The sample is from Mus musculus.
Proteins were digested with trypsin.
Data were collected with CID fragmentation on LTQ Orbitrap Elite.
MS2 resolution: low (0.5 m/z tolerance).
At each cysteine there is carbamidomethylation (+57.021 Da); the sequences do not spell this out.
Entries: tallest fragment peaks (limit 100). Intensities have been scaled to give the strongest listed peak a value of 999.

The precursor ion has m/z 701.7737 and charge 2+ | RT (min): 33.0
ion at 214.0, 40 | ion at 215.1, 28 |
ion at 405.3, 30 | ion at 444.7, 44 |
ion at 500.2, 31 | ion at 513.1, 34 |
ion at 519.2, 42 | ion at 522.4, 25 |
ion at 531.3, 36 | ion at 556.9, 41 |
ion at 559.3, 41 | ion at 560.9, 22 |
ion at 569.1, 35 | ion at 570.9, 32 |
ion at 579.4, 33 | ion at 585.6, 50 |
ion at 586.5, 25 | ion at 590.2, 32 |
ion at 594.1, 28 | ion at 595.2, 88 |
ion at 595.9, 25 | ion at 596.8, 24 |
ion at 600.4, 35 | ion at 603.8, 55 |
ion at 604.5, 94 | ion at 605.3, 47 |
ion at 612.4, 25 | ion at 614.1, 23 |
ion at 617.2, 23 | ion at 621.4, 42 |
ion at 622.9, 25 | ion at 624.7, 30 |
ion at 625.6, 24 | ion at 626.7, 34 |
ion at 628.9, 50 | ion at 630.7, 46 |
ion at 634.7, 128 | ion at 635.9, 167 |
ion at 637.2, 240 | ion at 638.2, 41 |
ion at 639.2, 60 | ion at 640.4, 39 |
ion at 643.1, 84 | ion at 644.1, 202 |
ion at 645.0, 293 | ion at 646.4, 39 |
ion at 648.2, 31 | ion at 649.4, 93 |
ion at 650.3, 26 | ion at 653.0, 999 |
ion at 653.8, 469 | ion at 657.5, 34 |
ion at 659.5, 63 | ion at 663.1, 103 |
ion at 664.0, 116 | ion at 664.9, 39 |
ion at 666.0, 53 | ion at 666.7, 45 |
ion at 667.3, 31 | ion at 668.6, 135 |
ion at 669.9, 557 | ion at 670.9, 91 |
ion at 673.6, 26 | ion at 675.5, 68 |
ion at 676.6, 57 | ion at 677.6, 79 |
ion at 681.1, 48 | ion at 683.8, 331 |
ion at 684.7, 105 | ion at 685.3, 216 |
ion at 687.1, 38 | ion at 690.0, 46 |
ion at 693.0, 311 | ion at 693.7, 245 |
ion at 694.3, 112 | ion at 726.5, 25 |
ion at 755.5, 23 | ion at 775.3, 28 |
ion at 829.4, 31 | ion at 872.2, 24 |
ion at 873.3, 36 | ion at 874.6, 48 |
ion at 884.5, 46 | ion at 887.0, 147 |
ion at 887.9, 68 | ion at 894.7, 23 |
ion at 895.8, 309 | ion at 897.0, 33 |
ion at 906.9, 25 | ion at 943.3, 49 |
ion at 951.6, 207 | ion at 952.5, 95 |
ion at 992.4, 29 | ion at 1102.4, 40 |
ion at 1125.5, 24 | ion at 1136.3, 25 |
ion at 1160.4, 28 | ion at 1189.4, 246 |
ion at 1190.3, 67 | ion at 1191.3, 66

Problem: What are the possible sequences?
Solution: NVSTES[+79.9663]GENEEK
Confidence: 90%
Next best: NVST[+79.9663]ESGENEEK, probability 5%
Localization is not certain.

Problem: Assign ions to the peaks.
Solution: 405.3 = y3; 519.2 = y4; 648.2 = y5; 872.2 = y7; 1102.4 = y9; 1189.4 = y10; 595.2 = y10++; 645.0 = y11++; 214.0 = b2; 531.3 = b5; 635.9 = y11-H2O++; 513.1 = b5-H2O; 600.4 = b6-H3PO4; 681.1 = b6-NH3; 653.0 = prec-H3PO4++; 693.0 = prec-H2O++; 693.7 = prec-NH3++; 1190.3 = y10 M+1

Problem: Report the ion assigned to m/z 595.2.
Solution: At m/z 595.2 the ion is y10++, which denotes the last 10 residues (STESGENEEK), charge 2+.

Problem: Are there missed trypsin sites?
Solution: Zero missed sites.